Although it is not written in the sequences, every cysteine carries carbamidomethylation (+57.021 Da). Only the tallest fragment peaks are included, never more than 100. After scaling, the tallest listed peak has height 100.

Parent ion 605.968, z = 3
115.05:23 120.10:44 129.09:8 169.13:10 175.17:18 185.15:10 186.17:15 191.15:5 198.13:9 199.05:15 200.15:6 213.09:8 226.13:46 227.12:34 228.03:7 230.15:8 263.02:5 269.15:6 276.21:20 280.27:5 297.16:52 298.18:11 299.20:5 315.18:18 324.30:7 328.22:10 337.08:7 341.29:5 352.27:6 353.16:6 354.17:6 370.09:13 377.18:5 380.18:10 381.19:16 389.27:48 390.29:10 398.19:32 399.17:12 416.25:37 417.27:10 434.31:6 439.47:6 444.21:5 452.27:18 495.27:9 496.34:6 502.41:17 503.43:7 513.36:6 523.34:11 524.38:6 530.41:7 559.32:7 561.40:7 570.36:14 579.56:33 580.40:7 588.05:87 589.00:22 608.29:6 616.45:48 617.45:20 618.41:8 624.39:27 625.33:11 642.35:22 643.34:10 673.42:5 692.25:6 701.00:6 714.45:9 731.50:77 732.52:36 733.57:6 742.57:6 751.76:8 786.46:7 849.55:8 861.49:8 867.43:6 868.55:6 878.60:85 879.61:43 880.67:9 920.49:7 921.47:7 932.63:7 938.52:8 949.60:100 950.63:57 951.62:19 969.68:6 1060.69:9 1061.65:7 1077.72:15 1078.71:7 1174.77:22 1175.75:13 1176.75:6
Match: EGQTPEPQAFDNLITR (very strong, 99%)
PTMs: none
Monoisotopic mass: 1814.8799 Da
Intensity explained: 63%
Backbone bonds with an ion: 13 of 15
Protein match: Uncharacterized protein (TGME49_227000, S8F125)
Position in protein: 1023-1038
Taxon: Toxoplasma gondii
Ions assigned: y1 at 175.17, y2 at 276.21, y3 at 389.27, y4 at 502.41, y5 at 616.45, y6 at 731.50, y7 at 878.60, y8 at 949.60, y9 at 1077.72, y10 at 1174.77, y10++ at 588.05, y12++ at 701.00, y13++ at 751.76, b3 at 315.18, b4 at 416.25, b5 at 513.36, b6 at 642.35, b8 at 867.43, b8++ at 434.31, b9 at 938.52, y7-NH3 at 861.49, b2-H2O at 169.13, b3-H2O at 297.16, b4-H2O at 398.19, b5-H2O at 495.27, b6-H2O at 624.39, b9-H2O at 920.49, b13++ or y6-NH3 at 714.45, F immonium at 120.10, y3 iso1 at 390.29, b4 iso1 at 417.27, y4 iso1 at 503.43, y5 iso1 at 617.45, b6 iso1 at 643.34, y6 iso1 at 732.52, y7 iso1 at 879.61, y8 iso1 at 950.63, y9 iso1 at 1078.71, y10 iso1 at 1175.75

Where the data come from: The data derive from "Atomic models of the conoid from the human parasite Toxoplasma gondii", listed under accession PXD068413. The biological source of the sample is Toxoplasma gondii. Digestion: trypsin. MS/MS acquired on Orbitrap Eclipse. Fragment tolerance: 0.5 m/z.